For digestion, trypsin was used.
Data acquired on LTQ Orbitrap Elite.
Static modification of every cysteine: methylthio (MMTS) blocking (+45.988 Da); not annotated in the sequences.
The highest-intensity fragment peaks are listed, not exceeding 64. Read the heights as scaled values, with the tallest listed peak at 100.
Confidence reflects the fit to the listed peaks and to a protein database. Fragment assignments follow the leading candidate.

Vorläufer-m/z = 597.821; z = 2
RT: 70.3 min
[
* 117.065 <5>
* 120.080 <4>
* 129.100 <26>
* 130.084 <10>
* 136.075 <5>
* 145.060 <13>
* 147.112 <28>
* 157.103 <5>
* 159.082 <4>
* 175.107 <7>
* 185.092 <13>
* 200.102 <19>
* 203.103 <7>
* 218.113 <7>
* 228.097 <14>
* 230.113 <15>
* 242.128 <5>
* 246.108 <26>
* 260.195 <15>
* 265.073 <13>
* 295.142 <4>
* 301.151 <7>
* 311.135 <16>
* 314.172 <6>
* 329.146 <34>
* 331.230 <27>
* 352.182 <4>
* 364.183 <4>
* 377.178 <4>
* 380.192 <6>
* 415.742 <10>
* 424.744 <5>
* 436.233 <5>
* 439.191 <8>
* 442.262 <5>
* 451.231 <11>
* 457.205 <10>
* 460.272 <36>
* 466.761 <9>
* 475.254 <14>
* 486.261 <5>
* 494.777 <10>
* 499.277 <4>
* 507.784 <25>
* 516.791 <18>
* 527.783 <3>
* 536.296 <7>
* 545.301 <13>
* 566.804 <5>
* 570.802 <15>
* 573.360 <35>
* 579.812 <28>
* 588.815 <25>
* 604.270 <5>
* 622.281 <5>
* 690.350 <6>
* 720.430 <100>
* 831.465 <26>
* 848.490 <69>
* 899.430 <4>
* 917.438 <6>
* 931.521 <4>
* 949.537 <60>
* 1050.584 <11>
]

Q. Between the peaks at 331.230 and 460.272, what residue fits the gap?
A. The spacing comes out at 129.042. That corresponds to glutamate (E), residue mass 129.043.

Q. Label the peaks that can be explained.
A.
720.430 y(6)
848.490 y(7)
949.537 y(8)
460.272 y(4)
573.360 y(5)
329.146 b(4)-H2O
147.112 y(1)
331.230 y(3)
129.100 y(1)-H2O
831.465 y(7)-NH3
246.108 b(3)
588.815 p-H2O^2
516.791 y(9)-H2O^2
260.195 y(2)
230.113 int(TQ)
228.097 b(3)-H2O
185.092 int(TT-H2O)
545.301 y(10)-H2O^2
145.060 b(2)
1050.584 y(9)
457.205 b(5)-H2O
130.084 y(1)-NH3
415.742 y(7)-H2O^2
466.761 y(8)-NH3^2
218.113 a(3)
203.103 int(TT)
175.107 int(TT-CO)
314.172 int(IEA)
917.438 b(9)-H2O
117.065 a(2)
604.270 b(6)-H2O
442.262 y(4)-H2O
424.744 y(7)^2
622.281 b(6)
120.080 imm. F
931.521 y(8)-H2O

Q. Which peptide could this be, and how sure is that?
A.
1) SGTTQFIEAIK, 0.99

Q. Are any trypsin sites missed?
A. No missed cleavages.

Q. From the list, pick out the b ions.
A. b2, b3 and b6.